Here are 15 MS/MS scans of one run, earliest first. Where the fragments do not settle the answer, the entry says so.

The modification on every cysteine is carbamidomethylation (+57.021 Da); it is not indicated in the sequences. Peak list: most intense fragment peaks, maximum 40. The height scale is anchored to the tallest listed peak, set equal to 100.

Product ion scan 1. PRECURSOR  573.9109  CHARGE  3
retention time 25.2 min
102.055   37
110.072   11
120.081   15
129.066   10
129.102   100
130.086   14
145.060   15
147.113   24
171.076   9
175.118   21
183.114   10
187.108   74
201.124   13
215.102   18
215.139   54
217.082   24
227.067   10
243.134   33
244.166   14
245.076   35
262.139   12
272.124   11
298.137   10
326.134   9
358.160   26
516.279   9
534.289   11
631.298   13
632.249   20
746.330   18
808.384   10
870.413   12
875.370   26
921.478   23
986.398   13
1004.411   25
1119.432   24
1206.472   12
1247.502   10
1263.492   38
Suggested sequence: IEDVGSDEEDD[Dehydrated]SGKDK
Confidence: 0.70
Could also be: IEDVGSDEEDDS[Dehydrated]GKDK - 0.10; IEDVGSDEED[Dehydrated]DSGKDK - 0.05
Positional isomers that this scan does not fully resolve.
Labelled peaks (top candidate):
102.055   37 [immonium E]
110.072   11 [n/a]
120.081   15 [n/a]
129.066   10 [n/a]
129.102   100 [y1-H2O]
130.086   14 [y1-NH3]
145.060   15 [int GS]
147.113   24 [y1]
171.076   9 [n/a]
175.118   21 [n/a]
183.114   10 [n/a]
187.108   74 [y3-NH3²⁺]
201.124   13 [n/a]
215.102   18 [int DV]
215.139   54 [a2]
217.082   24 [int ED-CO]
227.067   10 [int ED-H2O]
243.134   33 [b2]
244.166   14 [n/a]
245.076   35 [int ED]
262.139   12 [y2]
272.124   11 [int DVG]
298.137   10 [n/a]
326.134   9 [n/a]
358.160   26 [b3]
516.279   9 [y5-H2O]
534.289   11 [y5]
631.298   13 [y6]
632.249   20 [y12²⁺]
746.330   18 [y7]
808.384   10 [n/a]
870.413   12 [n/a]
875.370   26 [y8]
921.478   23 [n/a]
986.398   13 [y9-H2O]
1004.411   25 [y9]
1119.432   24 [y10]
1206.472   12 [y11]
1247.502   10 [n/a]
1263.492   38 [y12]

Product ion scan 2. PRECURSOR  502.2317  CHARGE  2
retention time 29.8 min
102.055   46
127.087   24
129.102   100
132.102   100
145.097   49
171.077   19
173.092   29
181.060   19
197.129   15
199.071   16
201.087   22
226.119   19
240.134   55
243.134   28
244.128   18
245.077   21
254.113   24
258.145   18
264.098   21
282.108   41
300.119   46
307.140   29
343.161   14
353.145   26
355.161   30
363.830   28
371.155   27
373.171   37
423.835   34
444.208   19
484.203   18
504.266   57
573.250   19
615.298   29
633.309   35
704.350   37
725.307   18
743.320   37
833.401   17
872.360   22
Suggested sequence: ES[Dehydrated]TAEKDEL
Confidence: 0.50
Could also be: E[Dehydrated]STAEKDEL - 0.35; EST[Dehydrated]AEKDEL - 0.05
Positional isomers that this scan does not fully resolve.
Labelled peaks (top candidate):
102.055   46 [a1]
127.087   24 [n/a]
129.102   100 [n/a]
132.102   100 [y1]
145.097   49 [int TA-CO]
171.077   19 [a2]
173.092   29 [int TA]
181.060   19 [b2-H2O]
197.129   15 [n/a]
199.071   16 [b2]
201.087   22 [int AE]
226.119   19 [n/a]
240.134   55 [int EK-H2O]
243.134   28 [y2-H2O]
244.128   18 [int KD]
245.077   21 [int DE]
254.113   24 [n/a]
258.145   18 [int EK]
264.098   21 [n/a]
282.108   41 [b3-H2O]
300.119   46 [b3]
307.140   29 [n/a]
343.161   14 [a4]
353.145   26 [b4-H2O]
355.161   30 [int EKD-H2O]
363.830   28 [n/a]
371.155   27 [b4]
373.171   37 [int EKD]
423.835   34 [n/a]
444.208   19 [int AEKD]
484.203   18 [n/a]
504.266   57 [y4]
573.250   19 [n/a]
615.298   29 [y5-H2O]
633.309   35 [y5]
704.350   37 [y6]
725.307   18 [b7-H2O]
743.320   37 [b7]
833.401   17 [n/a]
872.360   22 [b8]

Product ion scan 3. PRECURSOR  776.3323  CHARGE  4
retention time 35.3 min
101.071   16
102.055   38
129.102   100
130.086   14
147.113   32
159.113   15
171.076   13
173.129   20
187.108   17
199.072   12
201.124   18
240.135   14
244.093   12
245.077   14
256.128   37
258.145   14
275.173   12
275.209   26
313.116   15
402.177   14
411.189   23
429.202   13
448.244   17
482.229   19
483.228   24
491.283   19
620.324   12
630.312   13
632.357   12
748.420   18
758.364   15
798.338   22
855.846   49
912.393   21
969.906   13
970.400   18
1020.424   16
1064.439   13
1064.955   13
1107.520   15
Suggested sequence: VSSIQDSQESTDIDDEEDEDDKESEKK with an M+2 precursor
Confidence: 0.95
Labelled peaks:
101.071   16 [immonium Q]
102.055   38 [immonium E]
129.102   100 [y1-H2O]
130.086   14 [y1-NH3]
147.113   32 [y1]
159.113   15 [a2]
171.076   13 [n/a]
173.129   20 [int SI-CO]
187.108   17 [b2]
199.072   12 [n/a]
201.124   18 [int SI]
240.135   14 [int KE-H2O]
244.093   12 [int QD]
245.077   14 [int DE]
256.128   37 [b3-H2O]
258.145   14 [int KE]
275.173   12 [n/a]
275.209   26 [y2]
313.116   15 [n/a]
402.177   14 [n/a]
411.189   23 [n/a]
429.202   13 [n/a]
448.244   17 [n/a]
482.229   19 [n/a]
483.228   24 [n/a]
491.283   19 [y4]
620.324   12 [y5]
630.312   13 [b6]
632.357   12 [n/a]
748.420   18 [y6]
758.364   15 [n/a]
798.338   22 [y13²⁺]
855.846   49 [y14²⁺]
912.393   21 [y15²⁺]
969.906   13 [y16²⁺]
970.400   18 [y16²⁺ isotope]
1020.424   16 [y17²⁺]
1064.439   13 [n/a]
1064.955   13 [n/a]
1107.520   15 [y9]

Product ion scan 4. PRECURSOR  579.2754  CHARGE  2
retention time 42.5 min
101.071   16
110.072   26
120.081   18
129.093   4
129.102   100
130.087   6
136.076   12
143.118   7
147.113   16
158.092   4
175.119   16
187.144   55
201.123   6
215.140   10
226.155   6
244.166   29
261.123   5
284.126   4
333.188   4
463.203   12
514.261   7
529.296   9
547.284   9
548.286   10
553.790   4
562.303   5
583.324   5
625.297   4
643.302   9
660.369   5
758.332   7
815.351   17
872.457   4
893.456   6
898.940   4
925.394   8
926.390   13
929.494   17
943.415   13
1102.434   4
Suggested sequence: TIQGDEED[Dehydrated]LR
Confidence: 0.70
Could also be: TIQGDEE[Dehydrated]DLR - 0.15
Positional isomers that this scan does not fully resolve.
Labelled peaks (top candidate):
101.071   16 [immonium Q]
110.072   26 [n/a]
120.081   18 [n/a]
129.093   4 [n/a]
129.102   100 [n/a]
130.087   6 [n/a]
136.076   12 [n/a]
143.118   7 [n/a]
147.113   16 [n/a]
158.092   4 [y1-NH3]
175.119   16 [y1]
187.144   55 [a2]
201.123   6 [n/a]
215.140   10 [b2]
226.155   6 [n/a]
244.166   29 [n/a]
261.123   5 [n/a]
284.126   4 [n/a]
333.188   4 [n/a]
463.203   12 [y8-H2O²⁺]
514.261   7 [y4]
529.296   9 [n/a]
547.284   9 [n/a]
548.286   10 [n/a]
553.790   4 [n/a]
562.303   5 [n/a]
583.324   5 [n/a]
625.297   4 [y5-H2O]
643.302   9 [y5]
660.369   5 [n/a]
758.332   7 [y6]
815.351   17 [y7]
872.457   4 [n/a]
893.456   6 [n/a]
898.940   4 [n/a]
925.394   8 [y8-H2O]
926.390   13 [y8-NH3]
929.494   17 [n/a]
943.415   13 [y8]
1102.434   4 [n/a]

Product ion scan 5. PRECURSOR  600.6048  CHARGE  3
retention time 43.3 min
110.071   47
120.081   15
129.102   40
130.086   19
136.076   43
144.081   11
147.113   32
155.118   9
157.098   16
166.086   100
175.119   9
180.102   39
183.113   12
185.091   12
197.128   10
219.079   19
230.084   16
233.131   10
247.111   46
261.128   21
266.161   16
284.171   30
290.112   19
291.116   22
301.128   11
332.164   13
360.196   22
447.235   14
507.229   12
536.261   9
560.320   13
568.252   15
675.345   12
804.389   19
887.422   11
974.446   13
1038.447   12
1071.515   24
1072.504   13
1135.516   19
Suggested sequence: VMLM[Dioxidation]ASPSM[Oxidation]EDLYHK
Confidence: 0.70
Could also be: VM[Dioxidation]LMASPSM[Oxidation]EDLYHK - 0.20
Positional isomers that this scan does not fully resolve.
Labelled peaks (top candidate):
110.071   47 [immonium H]
120.081   15 [n/a]
129.102   40 [y1-H2O]
130.086   19 [y1-NH3]
136.076   43 [immonium Y]
144.081   11 [n/a]
147.113   32 [y1]
155.118   9 [n/a]
157.098   16 [n/a]
166.086   100 [n/a]
175.119   9 [n/a]
180.102   39 [n/a]
183.113   12 [n/a]
185.091   12 [n/a]
197.128   10 [n/a]
219.079   19 [n/a]
230.084   16 [n/a]
233.131   10 [n/a]
247.111   46 [n/a]
261.128   21 [n/a]
266.161   16 [y2-H2O]
284.171   30 [y2]
290.112   19 [n/a]
291.116   22 [n/a]
301.128   11 [n/a]
332.164   13 [n/a]
360.196   22 [n/a]
447.235   14 [y3]
507.229   12 [b4]
536.261   9 [y9-CH4SO²⁺]
560.320   13 [y4]
568.252   15 [y9²⁺]
675.345   12 [y5]
804.389   19 [y6]
887.422   11 [y7-CH4SO]
974.446   13 [n/a]
1038.447   12 [y8]
1071.515   24 [y9-CH4SO]
1072.504   13 [n/a]
1135.516   19 [y9]

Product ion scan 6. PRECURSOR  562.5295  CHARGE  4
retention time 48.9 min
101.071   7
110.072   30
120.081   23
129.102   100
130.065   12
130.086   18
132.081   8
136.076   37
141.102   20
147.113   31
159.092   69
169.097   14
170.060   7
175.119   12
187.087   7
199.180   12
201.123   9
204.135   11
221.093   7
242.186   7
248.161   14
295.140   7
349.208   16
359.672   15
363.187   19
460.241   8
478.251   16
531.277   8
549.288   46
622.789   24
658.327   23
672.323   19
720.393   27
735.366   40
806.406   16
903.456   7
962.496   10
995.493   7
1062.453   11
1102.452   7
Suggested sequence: LKEEFQHAM[Oxidation]GGVPAWAETTK with an M+1 precursor
Confidence: 0.99
Labelled peaks:
101.071   7 [immonium Q]
110.072   30 [immonium H]
120.081   23 [immonium F]
129.102   100 [y1-H2O]
130.065   12 [n/a]
130.086   18 [y1-NH3]
132.081   8 [n/a]
136.076   37 [n/a]
141.102   20 [int PA-CO]
147.113   31 [y1]
159.092   69 [immonium W]
169.097   14 [int PA]
170.060   7 [n/a]
175.119   12 [n/a]
187.087   7 [n/a]
199.180   12 [n/a]
201.123   9 [n/a]
204.135   11 [n/a]
221.093   7 [n/a]
242.186   7 [b2]
248.161   14 [y2]
295.140   7 [n/a]
349.208   16 [y3]
359.672   15 [y6-NH3²⁺]
363.187   19 [n/a]
460.241   8 [y4-H2O]
478.251   16 [y4]
531.277   8 [y5-H2O]
549.288   46 [y5]
622.789   24 [b11²⁺]
658.327   23 [n/a]
672.323   19 [b12²⁺]
720.393   27 [n/a]
735.366   40 [y6]
806.406   16 [y7]
903.456   7 [y8]
962.496   10 [n/a]
995.493   7 [n/a]
1062.453   11 [n/a]
1102.452   7 [n/a]

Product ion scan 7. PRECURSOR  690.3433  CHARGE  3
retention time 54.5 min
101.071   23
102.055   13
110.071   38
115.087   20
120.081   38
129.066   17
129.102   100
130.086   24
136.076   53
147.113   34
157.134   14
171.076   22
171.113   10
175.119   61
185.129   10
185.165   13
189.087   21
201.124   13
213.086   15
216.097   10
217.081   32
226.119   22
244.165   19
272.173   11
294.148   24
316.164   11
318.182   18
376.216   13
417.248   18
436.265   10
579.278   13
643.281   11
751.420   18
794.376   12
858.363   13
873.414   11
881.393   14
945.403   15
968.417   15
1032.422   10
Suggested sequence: KHGIPFALATSSGSASFDM[Oxidation]K with an M+1 precursor
Confidence: 0.90
Labelled peaks:
101.071   23 [n/a]
102.055   13 [n/a]
110.071   38 [immonium H]
115.087   20 [n/a]
120.081   38 [immonium F]
129.066   17 [n/a]
129.102   100 [y1-H2O]
130.086   24 [y1-NH3]
136.076   53 [n/a]
147.113   34 [y1]
157.134   14 [n/a]
171.076   22 [n/a]
171.113   10 [n/a]
175.119   61 [n/a]
185.129   10 [n/a]
185.165   13 [n/a]
189.087   21 [n/a]
201.124   13 [n/a]
213.086   15 [n/a]
216.097   10 [int GSA]
217.081   32 [n/a]
226.119   22 [n/a]
244.165   19 [n/a]
272.173   11 [n/a]
294.148   24 [y2]
316.164   11 [int PFA]
318.182   18 [n/a]
376.216   13 [b7²⁺]
417.248   18 [n/a]
436.265   10 [b4]
579.278   13 [y5-CH4SO]
643.281   11 [y5]
751.420   18 [b7]
794.376   12 [n/a]
858.363   13 [y8]
873.414   11 [y17²⁺]
881.393   14 [y9-CH4SO]
945.403   15 [y9]
968.417   15 [n/a]
1032.422   10 [y10]

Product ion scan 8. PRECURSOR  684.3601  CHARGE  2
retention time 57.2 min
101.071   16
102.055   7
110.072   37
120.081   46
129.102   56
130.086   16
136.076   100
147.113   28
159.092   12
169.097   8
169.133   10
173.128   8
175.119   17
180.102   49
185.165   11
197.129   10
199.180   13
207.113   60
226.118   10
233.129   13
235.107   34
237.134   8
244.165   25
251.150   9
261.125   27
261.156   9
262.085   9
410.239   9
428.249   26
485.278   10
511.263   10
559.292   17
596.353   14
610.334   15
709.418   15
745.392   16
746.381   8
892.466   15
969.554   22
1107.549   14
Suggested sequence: SFYPYIHVVNK with an M+1 precursor
Confidence: 0.99
Labelled peaks:
101.071   16 [n/a]
102.055   7 [n/a]
110.072   37 [immonium H]
120.081   46 [immonium F]
129.102   56 [y1-H2O]
130.086   16 [y1-NH3]
136.076   100 [immonium Y]
147.113   28 [y1]
159.092   12 [n/a]
169.097   8 [n/a]
169.133   10 [n/a]
173.128   8 [n/a]
175.119   17 [n/a]
180.102   49 [n/a]
185.165   11 [n/a]
197.129   10 [n/a]
199.180   13 [n/a]
207.113   60 [a2]
226.118   10 [n/a]
233.129   13 [int YP-CO]
235.107   34 [b2]
237.134   8 [int HV]
244.165   25 [n/a]
251.150   9 [int IH]
261.125   27 [int YP]
261.156   9 [y2]
262.085   9 [n/a]
410.239   9 [n/a]
428.249   26 [n/a]
485.278   10 [y8²⁺]
511.263   10 [int PYIH]
559.292   17 [n/a]
596.353   14 [y5]
610.334   15 [int PYIHV]
709.418   15 [n/a]
745.392   16 [n/a]
746.381   8 [n/a]
892.466   15 [n/a]
969.554   22 [y8]
1107.549   14 [n/a]

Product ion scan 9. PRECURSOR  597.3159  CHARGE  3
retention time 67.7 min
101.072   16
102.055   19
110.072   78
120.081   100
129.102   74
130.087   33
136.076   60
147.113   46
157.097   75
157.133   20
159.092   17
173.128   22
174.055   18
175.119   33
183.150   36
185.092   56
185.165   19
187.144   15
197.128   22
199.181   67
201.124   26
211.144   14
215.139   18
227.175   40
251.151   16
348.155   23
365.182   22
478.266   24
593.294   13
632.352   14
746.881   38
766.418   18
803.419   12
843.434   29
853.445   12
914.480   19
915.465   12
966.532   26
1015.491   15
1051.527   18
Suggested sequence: SPLGGDVLHAHLDIW[Dioxidation]K
Confidence: 0.90
Labelled peaks:
101.072   16 [n/a]
102.055   19 [n/a]
110.072   78 [immonium H]
120.081   100 [n/a]
129.102   74 [y1-H2O]
130.087   33 [y1-NH3]
136.076   60 [n/a]
147.113   46 [y1]
157.097   75 [a2]
157.133   20 [n/a]
159.092   17 [immonium W]
173.128   22 [n/a]
174.055   18 [n/a]
175.119   33 [n/a]
183.150   36 [int PL-CO]
185.092   56 [b2]
185.165   19 [n/a]
187.144   15 [n/a]
197.128   22 [n/a]
199.181   67 [n/a]
201.124   26 [n/a]
211.144   14 [int PL]
215.139   18 [n/a]
227.175   40 [n/a]
251.151   16 [int LH]
348.155   23 [y2-NH3]
365.182   22 [y2]
478.266   24 [y3]
593.294   13 [y4]
632.352   14 [y10²⁺]
746.881   38 [y13²⁺]
766.418   18 [n/a]
803.419   12 [y14²⁺]
843.434   29 [y6]
853.445   12 [n/a]
914.480   19 [y7]
915.465   12 [n/a]
966.532   26 [n/a]
1015.491   15 [n/a]
1051.527   18 [y8]

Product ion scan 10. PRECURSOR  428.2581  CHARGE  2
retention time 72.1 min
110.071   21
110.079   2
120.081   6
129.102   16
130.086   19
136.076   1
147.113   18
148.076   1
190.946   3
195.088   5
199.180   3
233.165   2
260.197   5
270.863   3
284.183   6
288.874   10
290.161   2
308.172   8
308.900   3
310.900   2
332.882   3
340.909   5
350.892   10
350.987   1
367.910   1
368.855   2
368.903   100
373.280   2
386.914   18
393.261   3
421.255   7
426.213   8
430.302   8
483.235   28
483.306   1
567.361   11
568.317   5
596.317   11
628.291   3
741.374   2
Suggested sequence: [Formyl]-FIHGLIK
Confidence: 0.85
Labelled peaks:
110.071   21 [immonium H]
110.079   2 [n/a]
120.081   6 [immonium F]
129.102   16 [y1-H2O]
130.086   19 [y1-NH3]
136.076   1 [n/a]
147.113   18 [y1]
148.076   1 [a1]
190.946   3 [n/a]
195.088   5 [n/a]
199.180   3 [n/a]
233.165   2 [n/a]
260.197   5 [y2]
270.863   3 [n/a]
284.183   6 [y5²⁺]
288.874   10 [n/a]
290.161   2 [n/a]
308.172   8 [int IHG]
308.900   3 [n/a]
310.900   2 [n/a]
332.882   3 [n/a]
340.909   5 [n/a]
350.892   10 [n/a]
350.987   1 [n/a]
367.910   1 [n/a]
368.855   2 [n/a]
368.903   100 [n/a]
373.280   2 [y3]
386.914   18 [n/a]
393.261   3 [n/a]
421.255   7 [int IHGL]
426.213   8 [b3]
430.302   8 [y4]
483.235   28 [b4]
483.306   1 [n/a]
567.361   11 [y5]
568.317   5 [n/a]
596.317   11 [b5]
628.291   3 [n/a]
741.374   2 [n/a]

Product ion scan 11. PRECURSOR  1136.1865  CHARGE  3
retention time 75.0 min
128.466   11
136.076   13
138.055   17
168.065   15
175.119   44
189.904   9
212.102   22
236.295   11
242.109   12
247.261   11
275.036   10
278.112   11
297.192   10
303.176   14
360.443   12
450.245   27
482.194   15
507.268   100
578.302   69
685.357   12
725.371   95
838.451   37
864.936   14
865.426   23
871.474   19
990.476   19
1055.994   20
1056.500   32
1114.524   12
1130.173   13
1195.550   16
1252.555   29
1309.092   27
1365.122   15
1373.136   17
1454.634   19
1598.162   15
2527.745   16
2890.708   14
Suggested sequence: NPTDAYQLN[Deamidated]YDMHNPFDICAASYRPIYR
Confidence: 0.40
Could also be: NPTDAYQLNYDMHN[Deamidated]PFDICAASYRPIYR - 0.20
Positional isomers that this scan does not fully resolve.
Labelled peaks (top candidate):
128.466   11 [n/a]
136.076   13 [immonium Y]
138.055   17 [n/a]
168.065   15 [n/a]
175.119   44 [y1]
189.904   9 [n/a]
212.102   22 [b2]
236.295   11 [n/a]
242.109   12 [n/a]
247.261   11 [n/a]
275.036   10 [n/a]
278.112   11 [n/a]
297.192   10 [n/a]
303.176   14 [n/a]
360.443   12 [n/a]
450.245   27 [n/a]
482.194   15 [b5-NH3]
507.268   100 [n/a]
578.302   69 [n/a]
685.357   12 [y11²⁺]
725.371   95 [n/a]
838.451   37 [n/a]
864.936   14 [y14²⁺]
865.426   23 [n/a]
871.474   19 [n/a]
990.476   19 [y16²⁺]
1055.994   20 [y17²⁺]
1056.500   32 [y17²⁺ isotope]
1114.524   12 [n/a]
1130.173   13 [parent-H2O³⁺]
1195.550   16 [n/a]
1252.555   29 [y20²⁺]
1309.092   27 [y21²⁺]
1365.122   15 [n/a]
1373.136   17 [y22²⁺]
1454.634   19 [y23²⁺]
1598.162   15 [n/a]
2527.745   16 [n/a]
2890.708   14 [n/a]

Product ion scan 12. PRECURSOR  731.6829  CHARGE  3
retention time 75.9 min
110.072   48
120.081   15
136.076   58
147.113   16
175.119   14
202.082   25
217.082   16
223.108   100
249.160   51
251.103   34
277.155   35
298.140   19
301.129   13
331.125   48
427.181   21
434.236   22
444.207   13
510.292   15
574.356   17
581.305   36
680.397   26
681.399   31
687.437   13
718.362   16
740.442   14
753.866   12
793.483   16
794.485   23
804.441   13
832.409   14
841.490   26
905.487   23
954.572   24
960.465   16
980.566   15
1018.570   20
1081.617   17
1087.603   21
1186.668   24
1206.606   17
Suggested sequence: [Formyl]-VTSEELHYFVQNHFTSAR
Confidence: 0.40
Labelled peaks:
110.072   48 [immonium H]
120.081   15 [immonium F]
136.076   58 [immonium Y]
147.113   16 [n/a]
175.119   14 [y1]
202.082   25 [n/a]
217.082   16 [n/a]
223.108   100 [n/a]
249.160   51 [n/a]
251.103   34 [n/a]
277.155   35 [n/a]
298.140   19 [b3-H2O]
301.129   13 [n/a]
331.125   48 [n/a]
427.181   21 [b4-H2O]
434.236   22 [y4]
444.207   13 [n/a]
510.292   15 [n/a]
574.356   17 [n/a]
581.305   36 [y5]
680.397   26 [n/a]
681.399   31 [n/a]
687.437   13 [n/a]
718.362   16 [y6]
740.442   14 [n/a]
753.866   12 [y12²⁺]
793.483   16 [n/a]
794.485   23 [n/a]
804.441   13 [n/a]
832.409   14 [y7]
841.490   26 [n/a]
905.487   23 [n/a]
954.572   24 [n/a]
960.465   16 [y8]
980.566   15 [n/a]
1018.570   20 [n/a]
1081.617   17 [n/a]
1087.603   21 [n/a]
1186.668   24 [n/a]
1206.606   17 [y10]

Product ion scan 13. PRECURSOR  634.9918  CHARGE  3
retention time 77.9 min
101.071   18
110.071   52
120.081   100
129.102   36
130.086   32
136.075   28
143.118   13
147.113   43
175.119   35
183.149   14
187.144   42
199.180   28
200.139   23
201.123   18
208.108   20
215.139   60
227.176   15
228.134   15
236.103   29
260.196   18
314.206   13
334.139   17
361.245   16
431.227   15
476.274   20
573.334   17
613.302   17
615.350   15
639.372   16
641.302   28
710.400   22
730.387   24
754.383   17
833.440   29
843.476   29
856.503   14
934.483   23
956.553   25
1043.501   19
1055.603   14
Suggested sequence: LNEHFLNTTD[Dehydrated]FLDTIK
Confidence: 0.80
Could also be: LNEHFLNTTDFLD[Dehydrated]TIK - 0.05
Positional isomers that this scan does not fully resolve.
Labelled peaks (top candidate):
101.071   18 [n/a]
110.071   52 [immonium H]
120.081   100 [immonium F]
129.102   36 [y1-H2O]
130.086   32 [y1-NH3]
136.075   28 [n/a]
143.118   13 [n/a]
147.113   43 [y1]
175.119   35 [n/a]
183.149   14 [n/a]
187.144   42 [int TI-CO]
199.180   28 [n/a]
200.139   23 [a2]
201.123   18 [n/a]
208.108   20 [n/a]
215.139   60 [int TI]
227.176   15 [n/a]
228.134   15 [b2]
236.103   29 [n/a]
260.196   18 [y2]
314.206   13 [n/a]
334.139   17 [n/a]
361.245   16 [y3]
431.227   15 [n/a]
476.274   20 [y4]
573.334   17 [n/a]
613.302   17 [n/a]
615.350   15 [n/a]
639.372   16 [n/a]
641.302   28 [b5]
710.400   22 [n/a]
730.387   24 [n/a]
754.383   17 [b6]
833.440   29 [y7]
843.476   29 [n/a]
856.503   14 [n/a]
934.483   23 [y8]
956.553   25 [n/a]
1043.501   19 [n/a]
1055.603   14 [n/a]

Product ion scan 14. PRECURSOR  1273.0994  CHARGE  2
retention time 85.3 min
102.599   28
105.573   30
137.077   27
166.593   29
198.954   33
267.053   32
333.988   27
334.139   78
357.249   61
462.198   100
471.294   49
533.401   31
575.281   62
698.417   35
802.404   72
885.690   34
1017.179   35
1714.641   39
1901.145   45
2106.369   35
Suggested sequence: SKMDIPN[Deamidated]TFQIDVM[Oxidation]YEEEPLK with an M+1 precursor
Confidence: 0.45
Could also be: SKMDIPNTFQ[Deamidated]IDVM[Oxidation]YEEEPLK with an M+1 precursor - 0.10
Labelled peaks (top candidate):
102.599   28 [n/a]
105.573   30 [n/a]
137.077   27 [n/a]
166.593   29 [n/a]
198.954   33 [n/a]
267.053   32 [n/a]
333.988   27 [n/a]
334.139   78 [n/a]
357.249   61 [y3]
462.198   100 [b4]
471.294   49 [n/a]
533.401   31 [n/a]
575.281   62 [b5]
698.417   35 [n/a]
802.404   72 [n/a]
885.690   34 [n/a]
1017.179   35 [n/a]
1714.641   39 [n/a]
1901.145   45 [n/a]
2106.369   35 [n/a]

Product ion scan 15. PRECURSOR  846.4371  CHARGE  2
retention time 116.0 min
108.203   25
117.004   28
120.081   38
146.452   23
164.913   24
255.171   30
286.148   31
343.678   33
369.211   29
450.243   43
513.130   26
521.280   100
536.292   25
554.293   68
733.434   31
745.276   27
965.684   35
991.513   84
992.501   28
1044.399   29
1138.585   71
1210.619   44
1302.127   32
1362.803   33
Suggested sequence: [Formyl]-LLNNAFEELVAFQR
Confidence: 0.90
Labelled peaks:
108.203   25 [n/a]
117.004   28 [n/a]
120.081   38 [immonium F]
146.452   23 [n/a]
164.913   24 [n/a]
255.171   30 [b2]
286.148   31 [y2-NH3]
343.678   33 [n/a]
369.211   29 [b3]
450.243   43 [y3]
513.130   26 [n/a]
521.280   100 [y4]
536.292   25 [n/a]
554.293   68 [b5]
733.434   31 [y6]
745.276   27 [n/a]
965.684   35 [n/a]
991.513   84 [y8]
992.501   28 [n/a]
1044.399   29 [n/a]
1138.585   71 [y9]
1210.619   44 [n/a]
1302.127   32 [n/a]
1362.803   33 [n/a]

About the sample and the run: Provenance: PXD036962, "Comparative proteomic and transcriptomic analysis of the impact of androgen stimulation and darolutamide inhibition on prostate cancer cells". Origin (species): Homo sapiens. Sample details: strain: VCaP; material: prostate cancer cell line. Digestion of the proteins employed trypsin. Note that the data were acquired on Q Exactive Plus with HCD fragmentation.